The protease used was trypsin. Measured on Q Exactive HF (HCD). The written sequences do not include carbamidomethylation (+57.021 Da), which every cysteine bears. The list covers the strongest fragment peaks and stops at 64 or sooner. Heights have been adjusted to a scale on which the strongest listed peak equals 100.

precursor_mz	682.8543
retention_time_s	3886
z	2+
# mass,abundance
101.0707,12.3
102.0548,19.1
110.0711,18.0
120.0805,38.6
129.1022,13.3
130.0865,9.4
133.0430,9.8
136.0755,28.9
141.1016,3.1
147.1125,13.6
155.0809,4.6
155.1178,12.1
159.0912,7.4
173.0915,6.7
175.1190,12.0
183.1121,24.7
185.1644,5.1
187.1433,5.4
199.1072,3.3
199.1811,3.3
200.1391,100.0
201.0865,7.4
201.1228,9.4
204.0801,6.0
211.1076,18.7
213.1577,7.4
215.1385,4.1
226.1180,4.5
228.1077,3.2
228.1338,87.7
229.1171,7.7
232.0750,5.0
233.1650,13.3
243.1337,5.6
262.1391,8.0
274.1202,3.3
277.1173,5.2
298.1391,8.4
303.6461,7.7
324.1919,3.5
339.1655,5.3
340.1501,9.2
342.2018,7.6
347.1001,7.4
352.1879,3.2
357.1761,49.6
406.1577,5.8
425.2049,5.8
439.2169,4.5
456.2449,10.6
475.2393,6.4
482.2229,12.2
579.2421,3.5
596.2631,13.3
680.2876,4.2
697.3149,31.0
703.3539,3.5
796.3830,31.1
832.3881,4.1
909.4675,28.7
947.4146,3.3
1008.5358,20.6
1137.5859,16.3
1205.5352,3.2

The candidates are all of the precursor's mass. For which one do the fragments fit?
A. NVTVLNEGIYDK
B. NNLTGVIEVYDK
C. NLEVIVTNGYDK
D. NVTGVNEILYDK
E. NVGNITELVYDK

Option C. Count of matched b and y ions: 3 for A, 3 for B, 13 for C, 3 for D and 3 for E.

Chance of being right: 99%
Assigned peaks:
immonium E: 102.0548
y1-H2O: 129.1022
y1-NH3: 130.0865
immonium Y: 136.0755
y1: 147.1125
int VT-H2O: 183.1121
int VI-CO: 185.1644
a2: 200.1391
int VT: 201.1228
b2-NH3: 211.1076
int VI: 213.1577
int LE-CO: 215.1385
b2: 228.1338
int EV: 229.1171
int LE: 243.1337
y2: 262.1391
int LEV-H2O: 324.1919
b3-H2O: 339.1655
b3-NH3: 340.1501
int LEV: 342.2018
b3: 357.1761
y3: 425.2049
b4-NH3: 439.2169
b4: 456.2449
y4: 482.2229
y5-NH3: 579.2421
y5: 596.2631
y6-NH3: 680.2876
y6: 697.3149
y7: 796.3830
y8: 909.4675
y9: 1008.5358
y10: 1137.5859